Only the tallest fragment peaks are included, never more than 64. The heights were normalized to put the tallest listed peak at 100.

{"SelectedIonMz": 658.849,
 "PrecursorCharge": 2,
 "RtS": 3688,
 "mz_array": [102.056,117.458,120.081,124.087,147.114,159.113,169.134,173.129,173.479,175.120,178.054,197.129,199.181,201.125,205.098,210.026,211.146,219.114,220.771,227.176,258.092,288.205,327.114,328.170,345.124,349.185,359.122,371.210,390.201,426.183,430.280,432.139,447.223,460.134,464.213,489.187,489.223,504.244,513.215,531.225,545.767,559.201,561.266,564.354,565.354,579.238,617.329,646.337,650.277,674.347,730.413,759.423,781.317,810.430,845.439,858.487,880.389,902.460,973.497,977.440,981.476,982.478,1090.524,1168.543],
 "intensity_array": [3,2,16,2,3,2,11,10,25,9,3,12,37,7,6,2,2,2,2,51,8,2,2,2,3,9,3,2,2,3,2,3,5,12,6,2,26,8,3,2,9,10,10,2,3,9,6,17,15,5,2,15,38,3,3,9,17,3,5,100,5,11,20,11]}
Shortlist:
- IILPVMADDSSR: secure, 99%
Modifications: none
Molecular formula: C56H97N15O19S
Cleavages seen: 9 of 11
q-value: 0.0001
Protein's organism: Nitratidesulfovibrio vulgaris
Neutral mass: 1315.683 Da
Order not shown by the fragments: none
Labelled peaks: y1 (175.120) | y3 (349.185) | y4 (464.213) | y5 (579.238) | y6 (650.277) | y7 (781.317) | y8 (880.389) | y9 (977.440) | y9(2+) (489.223) | y10 (1090.524) | y10(2+) (545.767) | b2 (227.176) | a2 (199.181) | PV-CO internal (169.134) | PV internal (197.129) | LP internal (211.146) | PVM internal (328.170)

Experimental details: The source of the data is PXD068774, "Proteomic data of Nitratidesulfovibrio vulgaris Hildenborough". This sample is of Nitratidesulfovibrio vulgaris str. Hildenborough origin. Recorded for this sample: strain: Hildenborough DSM 644; material: whole cell pellet; treatment: no sulfamethoxazole; dose: 0 µM; medium: hydrogen, acetate, sulfate; time: day 31, late stationary phase; extract: tryptic digest of crude extract. Digest: trypsin. Instrument: Orbitrap Fusion, HCD.